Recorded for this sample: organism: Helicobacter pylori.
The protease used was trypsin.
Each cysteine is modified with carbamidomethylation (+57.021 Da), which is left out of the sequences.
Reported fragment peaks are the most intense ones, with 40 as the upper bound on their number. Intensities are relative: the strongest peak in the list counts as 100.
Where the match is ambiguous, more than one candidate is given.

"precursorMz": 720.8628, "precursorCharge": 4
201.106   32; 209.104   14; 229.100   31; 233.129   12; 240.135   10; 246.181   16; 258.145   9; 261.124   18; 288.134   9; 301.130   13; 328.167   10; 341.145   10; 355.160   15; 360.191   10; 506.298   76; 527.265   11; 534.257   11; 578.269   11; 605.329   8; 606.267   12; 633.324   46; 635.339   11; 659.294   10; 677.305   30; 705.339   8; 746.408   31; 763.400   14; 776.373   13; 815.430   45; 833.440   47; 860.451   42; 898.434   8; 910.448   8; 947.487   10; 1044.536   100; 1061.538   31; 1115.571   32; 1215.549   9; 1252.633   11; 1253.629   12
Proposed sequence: KEEFVLSPMVGTFYHAPSPGAEPYVK
Confidence: near certain, 99%
Other contenders: none close
Modifications: none | Formula: C135H198N30O38S | Theoretical neutral mass: 2879.4204 Da | Share of listed intensity explained: 85% | Backbone bonds with an ion: 15 of 25 | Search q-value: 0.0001 | Protein match: Biotin carboxyl carrier protein of acetyl-CoA carboxylase (AA973_04810, A0A1A9H927) | Taxon: Helicobacter pylori | Order taken from the database: K1-E2, E3-F4, P8-M9, V10-Y14, G20-A21, P23-Y24, V25-K26
Fragment annotation: 201.106 -> PM-28 internal; 209.104 -> HA internal; 229.100 -> PM internal; 233.129 -> PY-28 internal; 240.135 -> b2-18; 246.181 -> y2; 258.145 -> b2; 261.124 -> PY internal; 301.130 -> YH internal; 328.167 -> PMV internal; 355.160 -> PGAE internal; 360.191 -> PYV internal; 506.298 -> y4; 534.257 -> b4; 605.329 -> a5; 633.324 -> b5; 635.339 -> y5; 746.408 -> b6; 763.400 -> y7; 815.430 -> b7-18; 833.440 -> b7; 860.451 -> y8; 910.448 -> y17(2+); 947.487 -> y9; 1044.536 -> y10; 1061.538 -> b9; 1115.571 -> y11; 1252.633 -> y12; 1253.629 -> y12 isotope